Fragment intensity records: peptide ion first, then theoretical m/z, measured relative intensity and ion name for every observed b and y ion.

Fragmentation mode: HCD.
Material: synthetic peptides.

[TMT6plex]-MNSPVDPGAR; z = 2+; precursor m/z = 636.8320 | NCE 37
* 175.119 -> 70 (y1);
* 361.211 -> 60 (b1);
* 400.230 -> 999 (y4);
* 475.254 -> 60 (b2);
* 562.286 -> 100 (b3);
* 758.407 -> 30 (b5);
* 873.434 -> 350 (b6)

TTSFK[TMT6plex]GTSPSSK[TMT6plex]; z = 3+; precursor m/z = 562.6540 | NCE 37
* 203.103 -> 110 (b2);
* 290.135 -> 20 (b3);
* 324.200 -> 340 (y4(2+));
* 367.716 -> 40 (y5(2+));
* 376.276 -> 160 (y1);
* 463.308 -> 290 (y2);
* 520.285 -> 30 (b8(2+));
* 550.340 -> 500 (y3);
* 625.379 -> 170 (y8(2+));
* 647.393 -> 999 (y4);
* 698.914 -> 100 (y9(2+));
* 734.425 -> 450 (y5);
* 742.430 -> 220 (y10(2+));
* 794.461 -> 50 (b5);
* 835.472 -> 50 (y6);
* 851.482 -> 70 (b6);
* 892.494 -> 130 (y7);
* 952.530 -> 60 (b7);
* 1039.562 -> 60 (b8)

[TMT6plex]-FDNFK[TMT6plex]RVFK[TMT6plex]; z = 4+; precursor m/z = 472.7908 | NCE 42
* 262.176 -> 20 (y2(2+));
* 376.276 -> 889 (y1);
* 377.239 -> 270 (b1);
* 389.760 -> 60 (y4(2+));
* 422.917 -> 110 (b6(3+));
* 428.285 -> 30 (y6(3+));
* 466.299 -> 480 (y7(3+));
* 492.266 -> 999 (b2);
* 504.641 -> 100 (y8(3+));
* 523.344 -> 929 (y2);
* 555.821 -> 280 (b5(2+));
* 606.308 -> 549 (b3);
* 622.413 -> 400 (y3)